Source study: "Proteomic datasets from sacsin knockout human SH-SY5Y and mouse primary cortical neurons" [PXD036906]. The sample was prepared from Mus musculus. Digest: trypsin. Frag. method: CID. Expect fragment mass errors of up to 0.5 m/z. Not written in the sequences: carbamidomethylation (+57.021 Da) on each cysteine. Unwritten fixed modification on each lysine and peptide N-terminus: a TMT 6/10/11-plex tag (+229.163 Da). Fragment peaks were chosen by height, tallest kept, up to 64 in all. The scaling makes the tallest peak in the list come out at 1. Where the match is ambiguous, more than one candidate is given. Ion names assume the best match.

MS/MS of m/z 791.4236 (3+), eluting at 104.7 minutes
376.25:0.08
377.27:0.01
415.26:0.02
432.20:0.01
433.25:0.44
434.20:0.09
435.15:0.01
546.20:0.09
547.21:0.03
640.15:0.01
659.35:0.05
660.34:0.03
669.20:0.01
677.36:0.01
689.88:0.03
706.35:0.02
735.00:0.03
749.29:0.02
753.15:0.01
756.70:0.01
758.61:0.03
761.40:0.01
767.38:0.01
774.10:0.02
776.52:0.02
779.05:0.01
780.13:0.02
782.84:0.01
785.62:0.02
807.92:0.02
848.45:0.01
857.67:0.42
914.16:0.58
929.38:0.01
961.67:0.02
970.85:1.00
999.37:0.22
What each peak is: 376.25 [y1+], 377.27 [y1+ 13C], 415.26 [y2-H2O+], 433.25 [y2+], 434.20 [y2+ 13C], 546.20 [y3+], 547.21 [y3+ 13C], 659.35 [y4+], 660.34 [y4+ 13C], 735.00 [b10-H2O++], 758.61 [y5+], 807.92 [b11++], 857.67 [b12++], 914.16 [b13++], 970.85 [b14++], 999.37 [b15++]
Candidate sequences:
1. YEVQDFQESMQVLLGK (fairly confident, 90%)
Modified residues: only the fixed ones
Cleavages seen: 5 of 15
Protein match: A-kinase anchor protein 9 (Akap9, Q70FJ1)
Position in protein: 1209-1224